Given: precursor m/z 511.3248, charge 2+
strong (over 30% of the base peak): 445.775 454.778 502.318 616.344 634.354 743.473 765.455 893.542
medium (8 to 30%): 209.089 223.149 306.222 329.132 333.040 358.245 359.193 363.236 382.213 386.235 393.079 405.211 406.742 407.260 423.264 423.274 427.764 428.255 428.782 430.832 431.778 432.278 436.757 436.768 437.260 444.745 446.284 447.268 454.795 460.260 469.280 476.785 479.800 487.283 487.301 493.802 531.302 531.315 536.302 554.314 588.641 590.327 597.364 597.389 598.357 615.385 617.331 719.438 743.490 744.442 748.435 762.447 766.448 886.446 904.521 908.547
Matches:
1. KKTKEKFL (99%)
Elemental formula: C48H84N12O12
Calculated mass: 1020.6332 Da
Intensity explained: 40%
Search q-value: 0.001
Measured neutral mass: 1020.635 Da
Annotation: 358.245 = b3+ | 359.193 = internal TKE | 363.236 = b6-H2O++ | 405.211 = internal EKF | 407.260 = y3+ | 436.768 = b7-H2O++ | 437.260 = b7-NH3++ | 445.775 = b7++ | 447.268 = y7++ | 487.283 = internal KTKE | 502.318 = p-H2O++ | 536.302 = y4+ | 597.364 = b5-H2O+ | 598.357 = b5-NH3+ | 615.385 = b5+ | 743.473 = b6+ | 748.435 = y6-NH3+ | 765.455 = y6+ | 893.542 = y7+

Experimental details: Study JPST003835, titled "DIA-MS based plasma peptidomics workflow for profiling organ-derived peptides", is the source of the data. Source species: Mus musculus. The sample: material: muscle; extract: endogenous peptide extract. The spectra come from peptides that were not subjected to protease digestion. Data were collected on timsTOF HT.